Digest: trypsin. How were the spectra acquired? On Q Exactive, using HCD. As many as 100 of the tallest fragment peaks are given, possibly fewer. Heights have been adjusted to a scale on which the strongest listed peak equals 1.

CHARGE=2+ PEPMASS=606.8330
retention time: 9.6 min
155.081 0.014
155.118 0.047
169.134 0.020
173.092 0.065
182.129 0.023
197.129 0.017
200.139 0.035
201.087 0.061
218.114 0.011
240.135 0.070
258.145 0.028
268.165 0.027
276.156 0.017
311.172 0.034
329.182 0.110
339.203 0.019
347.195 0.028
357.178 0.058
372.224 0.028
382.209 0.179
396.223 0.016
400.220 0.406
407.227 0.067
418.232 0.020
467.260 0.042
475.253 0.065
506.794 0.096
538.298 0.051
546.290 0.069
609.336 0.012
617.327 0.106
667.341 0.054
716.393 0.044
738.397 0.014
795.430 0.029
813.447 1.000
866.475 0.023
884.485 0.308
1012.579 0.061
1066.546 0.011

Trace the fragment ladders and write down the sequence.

The precursor is at m/z 606.8330, its charge is 2+, and its neutral mass is 1211.651 Da.

y ions in order from the C-terminus, measured from water plus a proton (19.018):
y2 276.156: +257.138 = a gap, perhaps E + K, or R + T
y3 347.195: +71.039 = A
y4 418.232: +71.037 = A
y5 475.253: +57.021 = G
y6 546.290: +71.037 = A
y7 617.327: +71.037 = A
y8 716.393: +99.066 = V
y9 813.447: +97.054 = P
y10 884.485: +71.038 = A
y11 1012.579: +128.094 = K
What remains between the final y ion and the whole peptide (MH+)? 200.08 = a gap, perhaps A + E

b fragments, read from the N-terminus, starting with one proton (1.007):
b2 201.087: +200.080 = a gap, perhaps A + E
b3 329.182: +128.095 = K
b4 400.220: +71.038 = A
b? 795.430: +395.210 = residues not identified by this step
b? 866.475: +71.045 = A
b? 1066.546: +200.071 = a gap, perhaps A + E
MH+ - H2O - last b ion: 128.10 = K

From b 1066.546, y 276.156 and the neutral mass: 129.04 = E

That gives <gap 200.080>KAPVAAGAAEK; these steps do not settle the rest.

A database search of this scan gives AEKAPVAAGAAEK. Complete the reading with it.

- AE: calculated 200.080, observed 200.080
The peptide's calculated mass is 1211.651 Da.

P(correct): 0.99
Marked peaks: 276.156 y2 +EK, 347.195 y3 +A, 418.232 y4 +A, 475.253 y5 +G, 546.290 y6 +A, 617.327 y7 +A, 716.393 y8 +V, 813.447 y9 +P, 407.227 y9++, 884.485 y10 +A, 1012.579 y11 +K, 506.794 y11++, 201.087 b2 +AE, 329.182 b3 +K, 400.220 b4 +A, 795.430 b9, 866.475 b10 +A, 1066.546 b12 +AE, 258.145 y2-H2O, 311.172 b3-H2O, 382.209 b4-H2O, 173.092 a2, 372.224 a4, 169.134 int(PV-CO), 197.129 int(PV), 200.139 int(KA), 268.165 int(APV), 339.203 int(APVA), 396.223 int(PVAAG), 467.260 int(PVAAGA)